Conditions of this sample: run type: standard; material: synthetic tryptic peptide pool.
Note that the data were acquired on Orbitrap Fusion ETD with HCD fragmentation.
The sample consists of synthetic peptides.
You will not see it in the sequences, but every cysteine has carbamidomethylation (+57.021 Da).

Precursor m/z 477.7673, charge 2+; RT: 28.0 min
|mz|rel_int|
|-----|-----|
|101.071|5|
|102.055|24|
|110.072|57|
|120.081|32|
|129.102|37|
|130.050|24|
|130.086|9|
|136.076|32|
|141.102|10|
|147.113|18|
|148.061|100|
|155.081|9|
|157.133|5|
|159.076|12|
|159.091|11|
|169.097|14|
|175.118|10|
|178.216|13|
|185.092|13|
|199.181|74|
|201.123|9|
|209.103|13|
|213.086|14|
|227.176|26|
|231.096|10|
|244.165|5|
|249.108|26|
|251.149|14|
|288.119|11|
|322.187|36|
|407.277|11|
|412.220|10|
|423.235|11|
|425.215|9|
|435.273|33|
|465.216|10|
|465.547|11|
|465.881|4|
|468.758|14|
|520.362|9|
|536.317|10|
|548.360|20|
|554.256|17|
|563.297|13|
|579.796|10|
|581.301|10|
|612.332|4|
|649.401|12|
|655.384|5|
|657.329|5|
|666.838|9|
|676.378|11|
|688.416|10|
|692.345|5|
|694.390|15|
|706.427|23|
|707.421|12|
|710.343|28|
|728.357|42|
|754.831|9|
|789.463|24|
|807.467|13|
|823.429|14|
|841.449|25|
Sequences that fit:
#1 ILAHLTGTE [99%]
Mods: none
Calculated monoisotopic mass: 953.5182 Da
Precursor mass error: +1.9 ppm
Bond coverage: 8 of 8
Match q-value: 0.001
Order not shown by the fragments: none
Ion assignments: 102.055 Imm-E, 110.072 Imm-H, 130.050 y1-H2O, 148.061 y1, 159.076 internal TG, 199.181 a2, 209.103 internal AH, 227.176 b2, 231.096 y2-H2O, 249.108 y2, 251.149 internal HL, 288.119 y3-H2O, 322.187 internal LAH, 407.277 a4, 412.220 y8-H2O^2, 423.235 internal AHLT, 435.273 b4, 468.758 prec-H2O^2, 520.362 a5, 548.360 b5, 649.401 b6, 657.329 y6, 688.416 b7-H2O, 706.427 b7, 707.421 b7 13C, 710.343 y7-H2O, 728.357 y7, 789.463 b8-H2O, 807.467 b8, 823.429 y8-H2O, 841.449 y8